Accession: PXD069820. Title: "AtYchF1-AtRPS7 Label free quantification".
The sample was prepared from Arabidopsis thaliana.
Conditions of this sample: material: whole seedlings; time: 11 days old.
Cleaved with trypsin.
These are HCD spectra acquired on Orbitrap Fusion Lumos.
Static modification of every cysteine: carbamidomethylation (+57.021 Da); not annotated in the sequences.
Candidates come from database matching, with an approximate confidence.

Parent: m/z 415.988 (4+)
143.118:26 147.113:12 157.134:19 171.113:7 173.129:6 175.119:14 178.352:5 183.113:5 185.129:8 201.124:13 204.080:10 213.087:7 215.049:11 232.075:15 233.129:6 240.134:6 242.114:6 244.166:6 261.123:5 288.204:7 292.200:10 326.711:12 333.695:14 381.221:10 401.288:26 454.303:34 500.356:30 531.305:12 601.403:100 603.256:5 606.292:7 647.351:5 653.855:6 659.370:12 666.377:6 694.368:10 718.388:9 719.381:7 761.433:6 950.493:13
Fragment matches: y1 147.113; a2 157.134; b2 185.129; y4-NH3^2+ 233.129; y2 244.166; b5 454.303; y11^2+ 653.855; y8 950.493
Assignment: ALAVVEKPIEEHTPK
Assignment confidence: strong
Molecular formula: C75H125N19O23
Bond coverage: 6 of 14
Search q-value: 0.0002
Observed mass: 1659.923 Da
Residues the ladder does not order: A1-L2, A3-V4, E6-K7, P8-T13
Likely interfering peptide: ACTVLLR, 2+, precursor 416.74. Ions: y1 175.119; b2 232.075; y2 288.204; y3 401.288; y4 500.356; y5 601.403; y6 761.433